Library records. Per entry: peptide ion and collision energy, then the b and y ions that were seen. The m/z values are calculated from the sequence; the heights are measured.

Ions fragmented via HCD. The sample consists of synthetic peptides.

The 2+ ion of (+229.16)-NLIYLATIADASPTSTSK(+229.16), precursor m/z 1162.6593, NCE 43
344.213: 85% <b1>; 376.276: 17% <y1>; 457.297: 100% <b2>; 463.308: 16% <y2>; 564.355: 11% <y3>; 570.381: 74% <b3>; 651.387: 12% <y4>; 733.445: 44% <b4>; 752.435: 2% <y5>; 846.529: 20% <b5>;
849.488: 26% <y6>; 917.566: 11% <b6>; 936.520: 8% <y7>; 1007.557: 9% <y8>; 1018.613: 6% <b7>; 1122.584: 4% <y9>; 1193.621: 4% <y10>; 1306.705: 1% <y11>; 1317.762: 1% <b10>

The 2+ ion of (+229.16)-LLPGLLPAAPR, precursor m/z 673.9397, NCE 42
175.119: 9% <y1>; 256.153: 3% <y5^2>; 272.172: 15% <y2>; 343.209: 5% <y3>; 343.254: 100% <b1>; 414.246: 1% <y4>; 456.338: 46% <b2>; 511.299: 18% <y5>; 610.413: 11% <b4>; 624.383: 5% <y6>;
723.497: 20% <b5>; 737.467: 2% <y7>; 794.488: 5% <y8>; 836.581: 13% <b6>; 891.541: 49% <y9>; 1004.625: 14% <y10>

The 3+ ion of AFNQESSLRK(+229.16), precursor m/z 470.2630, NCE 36
219.113: 8% <b2>; 266.692: 2% <y2^2>; 323.234: 3% <y3^2>; 366.750: 6% <y4^2>; 376.276: 17% <y1>; 410.266: 29% <y5^2>; 474.787: 23% <y6^2>; 538.817: 33% <y7^2>; 595.838: 100% <y8^2>; 669.372: 9% <y9^2>;
819.525: 2% <y5>; 948.568: 1% <y6>

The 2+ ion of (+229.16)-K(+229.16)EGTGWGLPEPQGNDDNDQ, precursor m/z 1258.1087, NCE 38
147.076: 7% <y1>; 262.103: 5% <y2>; 376.146: 4% <y3>; 587.428: 42% <b1>; 692.903: 4% <b9^2>; 716.471: 32% <b2>; 757.424: 25% <b10^2>; 773.492: 11% <b3>; 777.265: 9% <y7>; 869.980: 5% <b12^2>;
874.540: 18% <b4>; 905.323: 3% <y8>; 931.561: 30% <b5>; 1002.376: 43% <y9>; 1117.641: 28% <b6>; 1174.662: 100% <b7>; 1228.471: 7% <y11>; 1287.746: 71% <b8>; 1384.799: 2% <b9>; 1513.842: 19% <b10>

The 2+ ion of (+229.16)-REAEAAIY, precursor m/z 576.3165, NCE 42
182.081: 52% <y1>; 295.165: 14% <y2>; 358.200: 100% <b4^2>; 386.271: 13% <b1>; 393.719: 90% <b5^2>; 429.238: 67% <b6^2>; 485.780: 5% <b7^2>; 515.314: 6% <b2>; 586.351: 4% <b3>; 715.394: 46% <b4>;
786.431: 60% <b5>; 857.468: 50% <b6>

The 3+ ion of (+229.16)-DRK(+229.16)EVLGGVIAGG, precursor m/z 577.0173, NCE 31
133.061: 28% <y2>; 204.098: 26% <y3>; 317.182: 3% <y4>; 345.197: 2% <b1>; 494.303: 2% <b4^2>; 543.837: 1% <b5^2>; 600.379: 2% <b6^2>; 628.890: 1% <b7^2>; 657.401: 18% <b8^2>; 692.927: 28% <y12^2>;
706.935: 100% <b9^2>; 763.477: 69% <b10^2>; 798.995: 24% <b11^2>

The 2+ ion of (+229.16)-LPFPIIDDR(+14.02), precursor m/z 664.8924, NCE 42
189.135: 75% <y1>; 304.162: 100% <y2>; 343.254: 65% <b1>; 371.708: 4% <y6^2>; 419.188: 6% <y3>; 440.307: 8% <b2>; 532.273: 7% <y4>; 587.375: 31% <b3>; 645.357: 4% <y5>; 684.428: 1% <b4>;
742.409: 20% <y6>; 797.512: 7% <b5>; 889.478: 5% <y7>; 986.531: 55% <y8>; 1025.623: 3% <b7>; 1140.650: 1% <b8>

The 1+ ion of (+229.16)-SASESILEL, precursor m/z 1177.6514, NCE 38
317.202: 41% <b1>; 388.239: 34% <b2>; 475.271: 29% <b3>; 604.314: 65% <b4>; 691.346: 100% <b5>; 804.430: 25% <b6>; 917.514: 9% <b7>; 1046.557: 3% <b8>

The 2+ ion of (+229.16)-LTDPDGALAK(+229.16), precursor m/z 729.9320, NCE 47
343.254: 67% <b1>; 376.276: 82% <y1>; 444.302: 34% <b2>; 447.313: 48% <y2>; 559.329: 100% <b3>; 560.397: 12% <y3>; 688.456: 19% <y5>; 771.409: 14% <b5>; 828.430: 10% <b6>; 899.467: 11% <b7>;
900.535: 14% <y7>; 1012.551: 5% <b8>

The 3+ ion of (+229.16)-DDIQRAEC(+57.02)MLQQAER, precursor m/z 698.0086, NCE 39
175.119: 100% <y1>; 304.162: 7% <y2>; 345.197: 17% <b1>; 375.199: 13% <y3>; 429.238: 14% <b5^2>; 460.224: 98% <b2>; 503.257: 15% <y4>; 529.277: 29% <b7^2>; 573.308: 45% <b3>; 609.293: 33% <b8^2>;
631.316: 27% <y5>; 674.813: 53% <b9^2>; 696.330: 5% <y11^2>; 701.367: 19% <b4>; 731.355: 39% <b10^2>; 744.400: 34% <y6>; 795.384: 43% <b11^2>; 816.901: 54% <y13^2>; 859.414: 15% <b12^2>; 874.414: 29% <y14^2>;
894.932: 11% <b13^2>; 959.453: 20% <b14^2>; 1035.471: 22% <y8>; 1164.514: 12% <y9>; 1235.551: 14% <y10>